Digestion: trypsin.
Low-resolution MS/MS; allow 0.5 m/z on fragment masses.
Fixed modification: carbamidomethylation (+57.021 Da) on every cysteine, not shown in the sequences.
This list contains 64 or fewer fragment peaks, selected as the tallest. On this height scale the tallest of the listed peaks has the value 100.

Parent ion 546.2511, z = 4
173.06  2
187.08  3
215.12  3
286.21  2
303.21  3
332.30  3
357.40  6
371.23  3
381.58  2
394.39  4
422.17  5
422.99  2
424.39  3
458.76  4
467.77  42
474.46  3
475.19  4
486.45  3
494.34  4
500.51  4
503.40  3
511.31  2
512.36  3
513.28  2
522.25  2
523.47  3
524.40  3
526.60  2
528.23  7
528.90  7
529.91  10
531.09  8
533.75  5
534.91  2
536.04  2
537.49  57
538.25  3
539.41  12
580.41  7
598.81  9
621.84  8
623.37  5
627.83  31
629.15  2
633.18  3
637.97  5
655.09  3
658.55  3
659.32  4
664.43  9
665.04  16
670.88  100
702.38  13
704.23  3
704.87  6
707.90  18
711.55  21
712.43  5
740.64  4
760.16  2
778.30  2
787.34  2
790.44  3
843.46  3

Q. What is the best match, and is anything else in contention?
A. ATESFKDEDTSEELRPGDR (confident, 99%)

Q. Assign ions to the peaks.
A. 670.88 = b12 2+ or y17 3+, 627.83 = y16 3+, 702.38 = y12 2+, 529.91 = y9 2+, 664.43 = b6, 598.81 = y15 3+, 621.84 = y16-H2O 3+, 173.06 = b2

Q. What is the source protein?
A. Major vault protein (CGI_10024475, K1QQR1), residues 338 to 356.

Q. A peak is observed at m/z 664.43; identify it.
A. The annotation at m/z 664.43 is b6, which stands for the first 6 residues (ATESFK), charge 1+.

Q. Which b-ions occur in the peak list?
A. b2 and b6.

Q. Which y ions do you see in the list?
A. y9, y12, y15 and y16.